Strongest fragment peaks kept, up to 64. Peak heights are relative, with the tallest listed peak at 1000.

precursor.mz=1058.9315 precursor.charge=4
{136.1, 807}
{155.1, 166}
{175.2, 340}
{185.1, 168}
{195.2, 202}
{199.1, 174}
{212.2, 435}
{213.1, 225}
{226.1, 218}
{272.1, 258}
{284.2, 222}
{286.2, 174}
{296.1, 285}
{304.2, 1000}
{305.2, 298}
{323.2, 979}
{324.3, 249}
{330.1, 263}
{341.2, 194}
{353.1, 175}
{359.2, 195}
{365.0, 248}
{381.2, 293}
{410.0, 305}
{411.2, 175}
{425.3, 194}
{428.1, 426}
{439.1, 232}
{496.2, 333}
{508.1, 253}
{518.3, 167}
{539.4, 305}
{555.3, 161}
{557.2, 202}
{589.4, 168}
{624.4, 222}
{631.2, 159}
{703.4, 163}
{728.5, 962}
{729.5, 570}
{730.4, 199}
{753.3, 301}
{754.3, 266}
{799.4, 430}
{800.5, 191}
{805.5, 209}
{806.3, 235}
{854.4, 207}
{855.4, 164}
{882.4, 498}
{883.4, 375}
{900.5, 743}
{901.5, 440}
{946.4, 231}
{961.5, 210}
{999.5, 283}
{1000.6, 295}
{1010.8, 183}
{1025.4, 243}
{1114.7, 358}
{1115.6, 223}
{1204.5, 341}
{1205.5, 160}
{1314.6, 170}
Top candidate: no peptide assigned
Measured neutral mass: 4231.697 Da

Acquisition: Taxon: Mus musculus. Acquisition instrument: Orbitrap Fusion Lumos. Fragment masses are of low resolution, good to about 0.5 m/z.